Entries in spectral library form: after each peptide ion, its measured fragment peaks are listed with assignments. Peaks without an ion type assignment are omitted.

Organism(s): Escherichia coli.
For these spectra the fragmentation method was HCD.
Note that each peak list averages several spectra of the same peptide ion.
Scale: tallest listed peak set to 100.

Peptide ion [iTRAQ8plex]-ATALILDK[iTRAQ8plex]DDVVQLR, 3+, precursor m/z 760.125
175.120; 91 = y1
305.211; 39 = cleaved tag
376.249; 100 = b1
416.264; 24 = y3
477.298; 29 = b2
515.333; 20 = y4
548.334; 67 = b3
614.403; 70 = y5
638.883; 55 = y8(2+)
661.420; 82 = b4
729.430; 57 = y6
774.505; 40 = b5
775.498; 18 = b5 M+1
832.990; 22 = b10(2+)
844.459; 30 = y7
987.587; 76 = b13-NH3(2+)
1002.620; 21 = b7
Probability correct: 0.99

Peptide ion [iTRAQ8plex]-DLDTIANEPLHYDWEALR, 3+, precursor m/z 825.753
102.056; 17 = imm. E
110.072; 100 = imm. H
136.076; 15 = imm. Y
175.120; 32 = y1
186.088; 10 = internal AN
305.210; 13 = cleaved tag
359.242; 14 = y3
420.238; 35 = b1
533.321; 10 = b2
545.261; 25 = y8(2+)
648.351; 35 = b3
650.333; 10 = y10(2+)
674.366; 37 = y5
731.388; 17 = b4-H2O
749.398; 34 = b4
789.390; 22 = y6
862.476; 16 = b5
933.519; 17 = b6
952.457; 38 = y7
1047.563; 12 = b7
1089.515; 22 = y8
1176.607; 18 = b8
1299.654; 30 = y10
Probability correct: 0.99

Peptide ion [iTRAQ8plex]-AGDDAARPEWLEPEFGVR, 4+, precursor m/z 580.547
102.056; 60 = imm. E
158.094; 16 = y1-NH3
159.093; 84 = imm. W
175.120; 54 = y1
305.212; 33 = cleaved tag
331.212; 18 = y3
352.693; 30 = y6(2+)
376.250; 33 = b1
478.281; 59 = y4
594.305; 87 = b9(2+)
607.327; 31 = y5
663.328; 20 = b4
687.346; 53 = b10(2+)
704.379; 100 = y6
743.887; 16 = b11(2+)
Probability correct: 0.99